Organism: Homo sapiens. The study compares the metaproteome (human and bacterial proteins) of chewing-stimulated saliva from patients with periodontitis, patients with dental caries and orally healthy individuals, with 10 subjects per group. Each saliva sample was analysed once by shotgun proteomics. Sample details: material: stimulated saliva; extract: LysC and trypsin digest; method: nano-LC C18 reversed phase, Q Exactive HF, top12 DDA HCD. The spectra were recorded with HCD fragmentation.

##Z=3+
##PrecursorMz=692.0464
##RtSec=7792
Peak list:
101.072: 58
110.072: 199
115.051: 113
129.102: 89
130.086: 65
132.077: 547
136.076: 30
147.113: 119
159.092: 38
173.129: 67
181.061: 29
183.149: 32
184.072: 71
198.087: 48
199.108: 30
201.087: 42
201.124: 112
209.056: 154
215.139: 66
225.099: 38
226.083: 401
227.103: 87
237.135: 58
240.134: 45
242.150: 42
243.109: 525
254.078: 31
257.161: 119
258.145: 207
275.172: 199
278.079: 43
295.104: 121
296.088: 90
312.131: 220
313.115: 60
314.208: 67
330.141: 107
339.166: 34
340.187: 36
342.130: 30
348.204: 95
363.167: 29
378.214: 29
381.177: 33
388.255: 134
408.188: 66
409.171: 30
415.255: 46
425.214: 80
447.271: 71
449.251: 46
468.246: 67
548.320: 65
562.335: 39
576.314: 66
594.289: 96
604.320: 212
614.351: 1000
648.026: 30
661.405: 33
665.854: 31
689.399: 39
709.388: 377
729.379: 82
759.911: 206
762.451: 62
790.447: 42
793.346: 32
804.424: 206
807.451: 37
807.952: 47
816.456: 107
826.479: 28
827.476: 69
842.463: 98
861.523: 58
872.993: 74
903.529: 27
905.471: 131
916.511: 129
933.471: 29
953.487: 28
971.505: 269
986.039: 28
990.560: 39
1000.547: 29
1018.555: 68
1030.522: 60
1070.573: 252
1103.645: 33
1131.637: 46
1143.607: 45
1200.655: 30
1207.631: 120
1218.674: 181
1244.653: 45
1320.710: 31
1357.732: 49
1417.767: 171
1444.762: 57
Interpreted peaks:
ion	m/z
y1 +K	147.113
y2 +Q	275.172
y3 +I	388.255
y5 +PE	614.351
y6 +D	729.379
y7 +I	842.463
y8 +E	971.505
y9 +V	1070.573
y10 +H	1207.631
y10^2	604.320
y11 +L	1320.710
y12 +P	1417.767
y12^2	709.388
y13^2 +T	759.911
y14^2 +L	816.456
y15^2 +L	872.993
y16^2 +S	916.511
b2 +NQ	243.109
b3 +S	330.141
y1-H2O	129.102
y1-NH3	130.086
y2-H2O	257.161
y2-NH3	258.145
y8-H2O	953.487
y14-H2O^2	807.451
b2-H2O	225.099
b2-NH3	226.083
b3-H2O	312.131
b3-NH3	313.115
b4-H2O	425.214
SL-CO internal	173.129
TP internal	199.108
SL internal	201.124
LT internal	215.139
PE internal	227.103
HV internal	237.135
IQ internal	242.150
SLL internal	314.208
PEI internal	340.187
DPE internal	342.130
PLH internal	348.204
SLLT internal	415.255
PLHV internal	447.271
TPLH internal	449.251
PEIQ internal	468.246
PLHVE internal	576.314
PLHVEI internal	689.399
immonium Q	101.072
immonium H	110.072
y14-H2O^2 M+1	807.952
Leading candidate: NQSLLTPLHVEIDPEIQK - very high, 99%
Molecular formula: C92H152N24O30 | Calculated monoisotopic mass: 2073.1106 Da | Mass error: +3.3 ppm | Cleavages seen: 15 of 17 | Protein: Keratin, type II cytoskeletal 4 (KRT4, P19013) | Position in protein: 115-132